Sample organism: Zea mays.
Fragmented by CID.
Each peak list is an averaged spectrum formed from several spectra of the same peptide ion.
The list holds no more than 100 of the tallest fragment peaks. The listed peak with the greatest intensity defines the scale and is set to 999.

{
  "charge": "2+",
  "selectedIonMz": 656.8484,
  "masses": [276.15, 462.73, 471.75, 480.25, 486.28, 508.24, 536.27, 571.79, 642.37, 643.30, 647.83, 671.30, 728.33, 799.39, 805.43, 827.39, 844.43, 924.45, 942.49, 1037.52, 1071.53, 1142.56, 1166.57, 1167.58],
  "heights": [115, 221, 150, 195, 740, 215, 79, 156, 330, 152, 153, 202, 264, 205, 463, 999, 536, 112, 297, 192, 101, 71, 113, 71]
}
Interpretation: GLAEHYGVPIEK
Probability: 99%
Could also be: none
Mods: none
Formula: C60H93N15O18
Intensity explained: 91%
Bond coverage: 10 of 11
Stretches of unproven order: G1-L2
Peaks accounted for:
- y(2), 276.15
- b(9)++, 462.73
- y(8)++, 471.75
- a(5), 480.25
- y(4), 486.28
- b(5), 508.24
- y(9)++, 536.27
- y(10)++, 571.79
- y(6), 642.37
- a(6), 643.30
- prec-H2O++, 647.83
- b(6), 671.30
- b(7), 728.33
- a(8), 799.39
- y(7), 805.43
- b(8), 827.39
- b(9), 924.45
- y(8), 942.49
- b(10), 1037.52
- y(9), 1071.53
- y(10), 1142.56
- b(11), 1166.57
- b(11) 13C, 1167.58